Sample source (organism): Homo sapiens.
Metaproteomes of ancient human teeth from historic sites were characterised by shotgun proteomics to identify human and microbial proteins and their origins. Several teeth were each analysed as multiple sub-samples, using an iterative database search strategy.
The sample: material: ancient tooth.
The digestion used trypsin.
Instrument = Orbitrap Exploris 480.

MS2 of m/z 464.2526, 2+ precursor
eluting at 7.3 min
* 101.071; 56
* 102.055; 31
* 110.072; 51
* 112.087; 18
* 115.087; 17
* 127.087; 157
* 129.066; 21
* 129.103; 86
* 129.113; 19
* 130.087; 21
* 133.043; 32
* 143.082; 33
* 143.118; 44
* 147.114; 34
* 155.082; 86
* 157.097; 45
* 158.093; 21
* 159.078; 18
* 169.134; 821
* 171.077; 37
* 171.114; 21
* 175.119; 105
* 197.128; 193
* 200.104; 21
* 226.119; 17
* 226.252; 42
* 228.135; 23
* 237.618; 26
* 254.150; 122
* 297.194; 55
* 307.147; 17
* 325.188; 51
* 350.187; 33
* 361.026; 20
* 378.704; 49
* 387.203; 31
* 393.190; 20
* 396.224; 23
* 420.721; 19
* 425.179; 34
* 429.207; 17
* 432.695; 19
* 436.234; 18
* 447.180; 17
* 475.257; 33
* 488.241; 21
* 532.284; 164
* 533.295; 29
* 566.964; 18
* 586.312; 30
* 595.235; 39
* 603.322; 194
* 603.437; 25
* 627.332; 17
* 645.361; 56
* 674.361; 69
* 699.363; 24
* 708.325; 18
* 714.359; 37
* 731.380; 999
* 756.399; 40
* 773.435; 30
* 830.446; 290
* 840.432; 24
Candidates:
1. PVGAAGATGAR - secure
Formula: C38H66N14O13
Theoretical neutral mass: 926.4934 Da
Error: -2.9 ppm
Intensity explained: 74%
Bonds covered: 7 of 10
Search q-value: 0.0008
Source protein: Collagen alpha-2(I) chain (COL1A2, P08123)
Location: 332-342
Measured neutral mass: 926.491 Da
Specificity: one end was not made by the enzyme
Marked peaks: 101.071 internal GA-28; 112.087 imm. R-17; 115.087 internal AA-28; 129.066 internal GA; 129.103 internal VG-28; 129.113 imm. R; 143.082 internal AA; 157.097 internal VG; 158.093 y(1)-17; 159.078 internal TG; 169.134 a(2); 175.119 y(1); 197.128 b(2); 200.104 internal GAA; 228.135 internal VGA; 254.150 b(3); 297.194 a(4); 325.188 b(4); 387.203 y(4)-17; 396.224 b(5); 475.257 y(5); 532.284 y(6); 603.322 y(7); 674.361 y(8); 714.359 y(9)-17; 731.380 y(9); 830.446 y(10)